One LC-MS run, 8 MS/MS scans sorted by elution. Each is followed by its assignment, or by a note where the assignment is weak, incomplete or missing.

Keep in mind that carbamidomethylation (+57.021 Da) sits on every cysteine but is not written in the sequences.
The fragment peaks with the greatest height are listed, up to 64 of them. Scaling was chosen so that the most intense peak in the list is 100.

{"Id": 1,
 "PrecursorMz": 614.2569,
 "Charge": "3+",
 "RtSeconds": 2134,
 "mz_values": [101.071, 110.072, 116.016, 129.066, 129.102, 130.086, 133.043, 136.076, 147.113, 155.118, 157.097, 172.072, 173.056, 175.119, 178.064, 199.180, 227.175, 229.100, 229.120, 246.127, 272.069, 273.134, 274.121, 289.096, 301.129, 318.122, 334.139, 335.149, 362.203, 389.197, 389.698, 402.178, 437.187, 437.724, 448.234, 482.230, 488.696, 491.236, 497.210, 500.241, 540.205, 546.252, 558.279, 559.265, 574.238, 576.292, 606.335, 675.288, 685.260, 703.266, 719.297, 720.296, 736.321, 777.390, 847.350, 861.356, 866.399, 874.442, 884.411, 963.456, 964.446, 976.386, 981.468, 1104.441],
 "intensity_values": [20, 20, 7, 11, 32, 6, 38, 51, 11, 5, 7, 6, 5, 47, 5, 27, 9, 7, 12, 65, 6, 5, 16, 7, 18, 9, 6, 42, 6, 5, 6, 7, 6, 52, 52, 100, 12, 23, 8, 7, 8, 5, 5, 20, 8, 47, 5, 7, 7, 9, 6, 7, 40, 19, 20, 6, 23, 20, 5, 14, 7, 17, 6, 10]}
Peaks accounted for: imm(Q) (101.071); imm(H) (110.072); a_1 (133.043); imm(Y) (136.076); int(GD) (173.056); y_1 (175.119); a_2 (246.127); int(YH-CO) (273.134); b_2 (274.121); int(QC) (289.096); int(YH) (301.129); y_2-NH3 (318.122); y_2 (335.149); int(YHT) (402.178); b_3 (437.187); y_3 (448.234); b_8²⁺ (488.696); a_4 (546.252); y_4-H2O (558.279); y_4-NH3 (559.265); b_4 (574.238); y_4 (576.292); b_5 (675.288); y_5-NH3 (719.297); y_5-NH3 isotope (720.296); y_5 (736.321); y_6-NH3 (847.350); b_7 (861.356); b_8 (976.386); b_9 (1104.441)
Call: CLYHTEGDQCQLCR as its M+1 isotope
Probability: 0.99
Backbone bonds with an ion: 11 of 13 | Observed mass: 1839.749 Da (M+1 peak)

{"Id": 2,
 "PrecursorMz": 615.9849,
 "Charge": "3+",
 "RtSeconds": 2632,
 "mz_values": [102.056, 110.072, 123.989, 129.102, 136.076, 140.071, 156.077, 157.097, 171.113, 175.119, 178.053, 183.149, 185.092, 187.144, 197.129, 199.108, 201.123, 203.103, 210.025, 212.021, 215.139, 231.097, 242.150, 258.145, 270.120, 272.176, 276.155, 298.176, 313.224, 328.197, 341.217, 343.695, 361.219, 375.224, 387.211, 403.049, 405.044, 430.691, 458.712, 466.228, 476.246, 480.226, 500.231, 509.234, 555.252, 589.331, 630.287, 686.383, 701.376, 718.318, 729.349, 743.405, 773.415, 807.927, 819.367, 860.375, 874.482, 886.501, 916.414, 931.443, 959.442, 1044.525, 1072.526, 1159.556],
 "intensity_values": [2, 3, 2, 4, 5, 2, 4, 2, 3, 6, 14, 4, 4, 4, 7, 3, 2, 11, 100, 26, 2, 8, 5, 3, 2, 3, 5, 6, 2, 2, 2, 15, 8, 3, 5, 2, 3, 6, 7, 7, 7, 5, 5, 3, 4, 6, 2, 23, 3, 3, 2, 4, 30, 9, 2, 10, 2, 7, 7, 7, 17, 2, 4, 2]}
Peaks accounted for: imm(E) (102.056); y_1 (175.119); a_2 (203.103); b_2 (231.097); int(ISP) (298.176); y_6²⁺ (343.695); y_3 (361.219); y_7²⁺ (387.211); b_7²⁺ (430.691); y_4 (476.246); b_8²⁺ (480.226); y_5 (589.331); y_6 (686.383); y_13²⁺ (743.405); y_7 (773.415); y_14²⁺ (807.927); b_7 (860.375); y_8 (886.501); a_8 (931.443); b_8 (959.442); a_9 (1044.525); b_9 (1072.526); b_10 (1159.556)
Call: TEETRENVISPLDVSR as its M+1 isotope
Probability: 0.99
Backbone bonds with an ion: 10 of 15 | Observed mass: 1844.933 Da (M+1 peak)

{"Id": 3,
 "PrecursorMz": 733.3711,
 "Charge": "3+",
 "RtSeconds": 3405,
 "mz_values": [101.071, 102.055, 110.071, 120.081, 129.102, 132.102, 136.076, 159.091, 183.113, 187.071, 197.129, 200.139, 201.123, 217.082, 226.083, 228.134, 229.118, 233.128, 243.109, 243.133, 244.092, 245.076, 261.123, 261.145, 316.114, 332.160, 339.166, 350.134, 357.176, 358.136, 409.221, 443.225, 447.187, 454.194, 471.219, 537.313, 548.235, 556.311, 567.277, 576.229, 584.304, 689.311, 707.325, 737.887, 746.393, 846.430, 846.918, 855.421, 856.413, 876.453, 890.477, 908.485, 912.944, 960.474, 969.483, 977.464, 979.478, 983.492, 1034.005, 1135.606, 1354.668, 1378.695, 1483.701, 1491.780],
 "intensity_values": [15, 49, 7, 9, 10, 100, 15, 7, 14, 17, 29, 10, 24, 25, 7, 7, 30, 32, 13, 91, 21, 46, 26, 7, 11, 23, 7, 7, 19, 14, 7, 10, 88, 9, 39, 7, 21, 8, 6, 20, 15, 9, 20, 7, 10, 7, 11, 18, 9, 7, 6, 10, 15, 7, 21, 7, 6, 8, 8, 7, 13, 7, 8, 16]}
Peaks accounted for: imm(Q) (101.071); imm(E) (102.055); imm(H) (110.071); y_1 (132.102); imm(Y) (136.076); int(AD) (187.071); int(NI-CO) (200.139); a_2 (201.123); int(DE-CO) (217.082); int(NI) (228.134); b_2 (229.118); int(PY-CO) (233.128); int(QN) (243.109); y_2-H2O (243.133); int(DQ) (244.092); int(DE) (245.076); int(PY) (261.123); y_2 (261.145); int(ADE) (316.114); int(PYA) (332.160); b_3-H2O (339.166); int(YAD) (350.134); b_3 (357.176); int(DQN) (358.136); int(GHLT) (409.221); a_4 (443.225); int(PYAD) (447.187); b_4-NH3 (454.194); b_4 (471.219); a_5 (556.311); b_5-NH3 (567.277); int(PYADE) (576.229); b_5 (584.304); y_6-H2O (689.311); y_6 (707.325); b_13-NH3²⁺ (737.887); b_13²⁺ (746.393); b_15²⁺ (876.453); b_17-H2O²⁺ (960.474); b_17²⁺ (969.483); b_18²⁺ (1034.005); b_13 (1491.780)
Call: IDQNIEELKGHLTPYADEL
Probability: 0.90
Precursor error: +0.5 ppm | Backbone bonds with an ion: 8 of 18 | Observed mass: 2197.091 Da

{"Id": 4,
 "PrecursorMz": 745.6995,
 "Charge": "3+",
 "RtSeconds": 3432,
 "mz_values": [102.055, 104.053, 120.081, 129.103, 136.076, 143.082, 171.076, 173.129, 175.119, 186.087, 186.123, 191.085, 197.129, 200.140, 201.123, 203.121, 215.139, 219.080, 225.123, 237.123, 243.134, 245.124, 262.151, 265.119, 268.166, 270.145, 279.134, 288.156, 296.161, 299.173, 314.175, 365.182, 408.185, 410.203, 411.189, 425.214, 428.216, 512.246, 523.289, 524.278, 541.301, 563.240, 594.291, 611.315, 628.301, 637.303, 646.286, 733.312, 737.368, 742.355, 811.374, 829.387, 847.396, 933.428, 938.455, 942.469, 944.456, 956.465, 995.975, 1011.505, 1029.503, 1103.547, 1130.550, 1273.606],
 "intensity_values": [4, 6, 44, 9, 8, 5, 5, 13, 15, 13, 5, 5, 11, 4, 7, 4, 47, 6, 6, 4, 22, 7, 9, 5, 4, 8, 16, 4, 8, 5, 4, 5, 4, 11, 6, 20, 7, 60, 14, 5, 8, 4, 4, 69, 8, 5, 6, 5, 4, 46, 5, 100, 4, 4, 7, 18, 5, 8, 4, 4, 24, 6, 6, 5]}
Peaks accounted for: a_1 (102.055); imm(M) (104.053); imm(F) (120.081); imm(Y) (136.076); int(SL-CO) (173.129); y_1 (175.119); int(AN) (186.087); int(GK) (186.123); int(SM-CO) (191.085); int(SL) (201.123); a_2 (215.139); int(SM) (219.080); b_2-H2O (225.123); b_2 (243.134); y_2-NH3 (245.124); y_2 (262.151); int(SLS-H2O) (270.145); int(SLS) (288.156); b_3-H2O (296.161); int(LAN) (299.173); b_3 (314.175); y_3-NH3 (408.185); b_4-H2O (410.203); b_4-NH3 (411.189); y_3 (425.214); b_4 (428.216); y_4 (512.246); b_5-H2O (523.289); b_5 (541.301); y_5-NH3 (594.291); y_5 (611.315); b_12-H2O²⁺ (637.303); b_14-H2O²⁺ (737.368); y_6 (742.355); y_7-H2O (811.374); y_7 (829.387); b_9-H2O (938.455); y_8 (942.469); b_9 (956.465); y_18²⁺ (995.975); y_9 (1029.503); y_10 (1130.550); b_12-H2O (1273.606)
Call: ELANLGKDDFTSLSMVSYSR as its M+2 isotope
Probability: 0.99
Backbone bonds with an ion: 15 of 19 | Observed mass: 2234.077 Da (M+2 peak)

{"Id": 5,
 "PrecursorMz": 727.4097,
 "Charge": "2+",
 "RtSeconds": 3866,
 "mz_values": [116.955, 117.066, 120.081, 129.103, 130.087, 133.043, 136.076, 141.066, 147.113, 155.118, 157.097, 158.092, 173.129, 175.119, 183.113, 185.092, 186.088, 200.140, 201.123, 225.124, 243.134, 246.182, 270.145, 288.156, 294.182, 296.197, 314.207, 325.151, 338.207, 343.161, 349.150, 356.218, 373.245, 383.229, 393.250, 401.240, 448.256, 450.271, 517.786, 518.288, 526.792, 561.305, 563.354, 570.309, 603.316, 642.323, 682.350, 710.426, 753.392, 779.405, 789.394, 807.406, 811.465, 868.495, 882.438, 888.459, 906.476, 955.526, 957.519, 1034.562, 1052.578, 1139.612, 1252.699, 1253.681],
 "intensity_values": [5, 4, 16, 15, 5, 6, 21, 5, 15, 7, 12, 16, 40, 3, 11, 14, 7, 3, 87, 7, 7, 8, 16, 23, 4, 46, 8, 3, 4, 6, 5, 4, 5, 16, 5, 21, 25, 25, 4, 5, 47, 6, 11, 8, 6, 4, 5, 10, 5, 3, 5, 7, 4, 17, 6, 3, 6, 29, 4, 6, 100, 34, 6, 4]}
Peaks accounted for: imm(F) (120.081); y_1-H2O (129.103); y_1-NH3 (130.087); y_1 (147.113); int(SP-CO) (157.097); a_2 (173.129); b_2-H2O (183.113); int(SP) (185.092); b_2 (201.123); y_2 (246.182); int(SLS-H2O) (270.145); int(SLS) (288.156); b_3-H2O (296.197); b_3 (314.207); int(PSGT) (343.161); a_4 (373.245); b_4-H2O (383.229); y_3 (393.250); b_4 (401.240); y_4 (450.271); y_10-H2O²⁺ (517.786); y_10-H2O²⁺ isotope (518.288); y_10²⁺ (526.792); y_11-H2O²⁺ (561.305); y_5 (563.354); y_11²⁺ (570.309); int(PSGTFL) (603.316); y_6 (710.426); y_7 (811.465); y_8 (868.495); y_9 (955.526); y_10-H2O (1034.562); y_10 (1052.578); y_11 (1139.612); y_12 (1252.699)
Call: LSLSPSGTFLGFVK as its M+1 isotope
Probability: 0.99
Backbone bonds with an ion: 12 of 13 | Observed mass: 1452.805 Da (M+1 peak)

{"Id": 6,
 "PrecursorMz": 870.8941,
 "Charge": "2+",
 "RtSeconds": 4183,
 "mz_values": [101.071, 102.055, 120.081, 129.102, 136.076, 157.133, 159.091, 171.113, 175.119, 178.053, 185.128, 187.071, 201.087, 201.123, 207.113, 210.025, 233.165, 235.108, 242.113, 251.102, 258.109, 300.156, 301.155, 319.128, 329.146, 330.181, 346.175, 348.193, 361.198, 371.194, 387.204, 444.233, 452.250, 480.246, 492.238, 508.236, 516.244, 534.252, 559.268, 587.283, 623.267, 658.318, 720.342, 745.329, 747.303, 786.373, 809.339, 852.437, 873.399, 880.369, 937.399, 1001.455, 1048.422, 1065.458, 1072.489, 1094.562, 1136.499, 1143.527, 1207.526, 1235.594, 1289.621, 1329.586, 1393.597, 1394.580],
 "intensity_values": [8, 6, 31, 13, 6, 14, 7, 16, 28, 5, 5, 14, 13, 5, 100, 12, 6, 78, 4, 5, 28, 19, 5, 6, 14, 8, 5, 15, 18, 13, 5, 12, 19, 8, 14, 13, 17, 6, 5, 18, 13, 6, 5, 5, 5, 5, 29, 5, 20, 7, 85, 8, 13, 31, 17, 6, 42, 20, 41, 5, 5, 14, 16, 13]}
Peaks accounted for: imm(Q) (101.071); imm(E) (102.055); imm(F) (120.081); imm(W) (159.091); int(LG) (171.113); y_1 (175.119); int(GE) (187.071); int(EA) (201.087); a_2 (207.113); b_2 (235.108); int(GEA) (258.109); int(LGE) (300.156); int(GEAA) (329.146); b_3-H2O (330.181); b_3 (348.193); y_2 (361.198); int(LGEA) (371.194); b_4-H2O (387.204); y_3-CH4SO (444.233); y_3 (508.236); b_5-H2O (516.244); b_5 (534.252); b_6-H2O (587.283); y_4 (623.267); b_7-H2O (658.318); y_13-NH3²⁺ (745.329); b_8-H2O (786.373); y_5 (809.339); y_7-CH4SO (873.399); y_6 (880.369); y_7 (937.399); y_8-CH4SO (1001.455); y_8-NH3 (1048.422); y_8 (1065.458); y_9-CH4SO (1072.489); y_9 (1136.499); y_10-CH4SO (1143.527); y_10 (1207.526); y_12 (1393.597)
Call: SFLGEAAQGAWDM[+15.9949]WR
Probability: 0.99
Precursor error: +0.6 ppm | Backbone bonds with an ion: 12 of 14 | Observed mass: 1739.774 Da

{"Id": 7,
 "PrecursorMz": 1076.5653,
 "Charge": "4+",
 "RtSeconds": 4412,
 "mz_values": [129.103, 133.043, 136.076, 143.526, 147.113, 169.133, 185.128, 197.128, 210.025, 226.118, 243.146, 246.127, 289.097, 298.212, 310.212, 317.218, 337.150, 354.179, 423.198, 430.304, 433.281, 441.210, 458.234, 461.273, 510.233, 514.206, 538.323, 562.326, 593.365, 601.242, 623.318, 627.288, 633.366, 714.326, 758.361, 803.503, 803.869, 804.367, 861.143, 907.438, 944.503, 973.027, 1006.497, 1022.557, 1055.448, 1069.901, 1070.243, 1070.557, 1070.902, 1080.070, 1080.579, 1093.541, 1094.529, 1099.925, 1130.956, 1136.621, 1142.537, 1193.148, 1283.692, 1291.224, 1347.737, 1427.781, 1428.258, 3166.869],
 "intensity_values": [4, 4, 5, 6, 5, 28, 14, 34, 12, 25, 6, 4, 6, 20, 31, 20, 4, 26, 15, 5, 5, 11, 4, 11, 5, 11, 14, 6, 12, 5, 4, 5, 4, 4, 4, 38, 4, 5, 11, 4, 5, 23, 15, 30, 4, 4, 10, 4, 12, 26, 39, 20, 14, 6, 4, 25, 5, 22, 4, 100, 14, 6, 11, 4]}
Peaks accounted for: y_1-H2O (129.103); imm(C(cam)) (133.043); imm(Y) (136.076); y_1 (147.113); int(PV-CO) (169.133); b_2 (185.128); int(PV) (197.128); int(PQ) (226.118); int(QC) (289.097); b_3 (298.212); int(LPV) (310.212); y_3 (317.218); int(PQQ) (354.179); y_4 (430.304); a_4 (433.281); int(SPQQ) (441.210); b_4 (461.273); int(PQQC) (514.206); int(PVLLD) (538.323); b_5 (562.326); y_5 (593.365); int(PQQCL) (627.288); b_6 (633.366); y_7 (803.503); y_23³⁺ (861.143); b_9 (907.438); y_16²⁺ (944.503); y_17²⁺ (973.027); b_10 (1006.497); y_18²⁺ (1022.557); y_28³⁺ (1069.901); y_28³⁺ isotope (1070.243); y_19²⁺ (1080.070); y_19²⁺ isotope (1080.579); b_11 (1093.541); y_20²⁺ (1136.621); y_21²⁺ (1193.148); y_23²⁺ (1291.224); y_24²⁺ (1347.737); y_25²⁺ (1427.781)
Call: LALYTACGGVSPQQCLPVLLDVGTNNEELLRDPLYIGLK as its M+3 isotope
Probability: 0.90
Could also be: LALYTACGGVSPQ[+0.9840]QCLPVLLDVGTNNEELLRDPLYIGLK as its M+2 isotope - 0.05
Deamidation and a 13C precursor both add about 1 Da.
Backbone bonds with an ion: 22 of 38 | Observed mass: 4302.232 Da (M+3 peak)

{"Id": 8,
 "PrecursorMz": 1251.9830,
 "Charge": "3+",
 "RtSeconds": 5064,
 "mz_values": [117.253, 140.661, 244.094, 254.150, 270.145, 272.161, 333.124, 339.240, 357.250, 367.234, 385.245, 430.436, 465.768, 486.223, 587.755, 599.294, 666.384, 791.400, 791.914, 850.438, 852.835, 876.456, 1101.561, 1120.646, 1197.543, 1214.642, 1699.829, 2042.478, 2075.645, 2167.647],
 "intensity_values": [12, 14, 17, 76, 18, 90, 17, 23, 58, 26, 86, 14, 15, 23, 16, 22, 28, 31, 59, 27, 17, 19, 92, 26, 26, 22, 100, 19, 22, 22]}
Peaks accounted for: int(NE) (244.094); b_3-H2O (254.150); int(PAT) (270.145); b_3 (272.161); int(SMN) (333.124); a_4 (357.250); b_4-H2O (367.234); b_4 (385.245); int(PATTD) (486.223); b_7 (666.384); y_15²⁺ (850.438); b_9-H2O (876.456); y_9 (1101.561); b_11 (1120.646); y_10 (1214.642)
Call: LGTLPPSPMLLSMNEVTASLPATTDLPEFFIASYK as its M+2 isotope
Probability: 0.60
Observed mass: 3752.927 Da (M+2 peak)

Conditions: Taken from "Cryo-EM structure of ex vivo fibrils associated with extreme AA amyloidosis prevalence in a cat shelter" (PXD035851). Sampled organism(s): Felis catus. Kidney amyloid fibrils extracted by collagenase digestion, Tris-EDTA homogenisation and water extraction; urea/DTT solubilised, alkylated, trypsin digested, C18 cleanup; nanoLC C18 70 min gradient, Q Exactive positive mode, top-10 HCD DDA. Sample conditions: strain: domestic short hair; material: kidney; health: AA amyloidosis with renal failure; setting: animal shelter. For digestion, trypsin was used. The instrument in this experiment was Q Exactive; ions were fragmented by HCD.